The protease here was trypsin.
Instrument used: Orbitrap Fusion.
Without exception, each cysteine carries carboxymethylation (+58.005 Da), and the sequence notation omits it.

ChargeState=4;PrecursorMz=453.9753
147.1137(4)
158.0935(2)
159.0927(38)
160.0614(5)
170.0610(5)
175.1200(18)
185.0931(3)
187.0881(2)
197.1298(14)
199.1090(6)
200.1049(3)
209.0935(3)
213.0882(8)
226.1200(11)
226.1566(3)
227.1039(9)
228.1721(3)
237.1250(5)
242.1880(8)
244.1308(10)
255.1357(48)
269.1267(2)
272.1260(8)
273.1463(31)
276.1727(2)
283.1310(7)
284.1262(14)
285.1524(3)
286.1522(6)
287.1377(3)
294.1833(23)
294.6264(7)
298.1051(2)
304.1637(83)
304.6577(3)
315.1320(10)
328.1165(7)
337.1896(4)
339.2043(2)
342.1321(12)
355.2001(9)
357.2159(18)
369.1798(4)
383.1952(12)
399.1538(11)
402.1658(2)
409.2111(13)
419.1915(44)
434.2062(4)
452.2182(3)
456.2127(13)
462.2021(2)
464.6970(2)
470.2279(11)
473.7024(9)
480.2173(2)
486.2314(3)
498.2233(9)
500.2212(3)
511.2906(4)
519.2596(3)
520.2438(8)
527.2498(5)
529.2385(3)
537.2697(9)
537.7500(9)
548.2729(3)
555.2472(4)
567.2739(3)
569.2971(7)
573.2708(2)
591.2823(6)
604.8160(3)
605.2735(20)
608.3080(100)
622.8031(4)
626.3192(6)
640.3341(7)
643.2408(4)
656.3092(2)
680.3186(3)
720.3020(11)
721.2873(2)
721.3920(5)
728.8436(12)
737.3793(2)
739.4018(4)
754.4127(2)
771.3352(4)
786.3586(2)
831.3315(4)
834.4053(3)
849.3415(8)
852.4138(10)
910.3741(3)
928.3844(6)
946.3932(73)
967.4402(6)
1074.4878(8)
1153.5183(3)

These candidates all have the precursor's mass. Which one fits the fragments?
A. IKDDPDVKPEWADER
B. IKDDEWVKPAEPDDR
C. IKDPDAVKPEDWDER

It is C, IKDPDAVKPEDWDER.

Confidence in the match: high
Marked peaks:
y2 304.1637
y7 946.3932
y3 419.1915
W immonium 159.0927
y4 605.2735
y1 175.1200
b3 357.2159
internal PDA 284.1262
internal KDPD 456.2127
internal PED 342.1321
y12++ 728.8436
internal PDAV 383.1952
y5 720.3020
internal KPED 470.2279
internal DPDA 399.1538
internal KD 244.1308
internal KPE 355.2001
y7++ 473.7024
y8++ 537.7500
internal PE 227.1039
y8 1074.4878
b2 242.1880
internal DP 213.0882
y6 849.3415
b6 640.3341
b5 569.2971
internal DPD 328.1165
y4-NH3++ 294.6264
y2-H2O 286.1522
y7-H2O 928.3844
internal PE-CO 199.1090
b7-H2O 721.3920
internal PEDWD 643.2408
internal KPE-H2O 337.1896
b7 739.4018
y10++ 622.8031
y6-H2O 831.3315
internal PDAVK 511.2906
internal DP-CO 185.0931
b5++ 285.1524
internal VK 228.1721
internal KP 226.1566
y14+++ 567.2739
y11++ 680.3186
internal PE-H2O 209.0935
y2-NH3 287.1377
y8-NH3++ 529.2385
b11++ 604.8160
y12+++ 486.2314
b3-H2O 339.2043
y3-NH3 402.1658
y13++ 786.3586
y7-H2O++ 464.6970
y1-NH3 158.0935